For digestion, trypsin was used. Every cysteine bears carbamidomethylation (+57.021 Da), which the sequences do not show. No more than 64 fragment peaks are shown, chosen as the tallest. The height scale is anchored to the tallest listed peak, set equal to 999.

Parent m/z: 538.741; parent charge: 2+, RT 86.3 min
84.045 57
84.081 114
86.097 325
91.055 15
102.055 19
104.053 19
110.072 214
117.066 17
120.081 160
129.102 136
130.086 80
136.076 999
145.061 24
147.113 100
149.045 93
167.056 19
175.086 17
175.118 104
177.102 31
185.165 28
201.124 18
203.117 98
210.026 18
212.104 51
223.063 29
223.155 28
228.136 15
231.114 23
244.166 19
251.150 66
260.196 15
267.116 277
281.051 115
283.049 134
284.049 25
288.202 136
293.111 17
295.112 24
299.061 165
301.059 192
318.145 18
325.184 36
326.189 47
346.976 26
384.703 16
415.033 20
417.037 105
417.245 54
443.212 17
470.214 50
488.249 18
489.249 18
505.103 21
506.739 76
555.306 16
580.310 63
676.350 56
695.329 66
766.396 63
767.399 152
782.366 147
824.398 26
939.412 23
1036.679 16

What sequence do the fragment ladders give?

Precursor m/z 538.741, charge 2+, neutral mass 1075.467 Da.

y fragments, read from the C-terminus, starting with one water and one proton (19.018):
y1 175.118: +156.100 = R
y2 288.202: +113.084 = L/I
y3 417.245: +129.043 = E
y4 580.310: +163.065 = Y
y5 695.329: +115.019 = D
y6 782.366: +87.037 = S
Going from the last y ion to the whole peptide (MH+): 294.11 = a gap (could be F + M(+15.99), or M + Y, in either order)

These steps get as far as <gap 294.11>SDYELR, leaving the gaps open. L stands for leucine or isoleucine, which have the same mass.

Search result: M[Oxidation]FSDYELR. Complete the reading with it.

294.11 = M[Oxidation]F (calculated 294.104)
Total: 1075.464 Da calculated, 1075.467 Da from the precursor.

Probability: 0.99
Fragment matches: 175.118 = y1; 288.202 = y2; 417.245 = y3; 580.310 = y4; 695.329 = y5; 782.366 = y6; 295.112 = b2; 231.114 = b2-64; 318.145 = b3-64; 267.116 = a2; 506.739 = prec-64^2+; 293.111 = internal YE; 84.045 = imm E-18; 86.097 = imm L/I; 102.055 = imm E; 104.053 = imm M; 120.081 = imm F; 136.076 = imm Y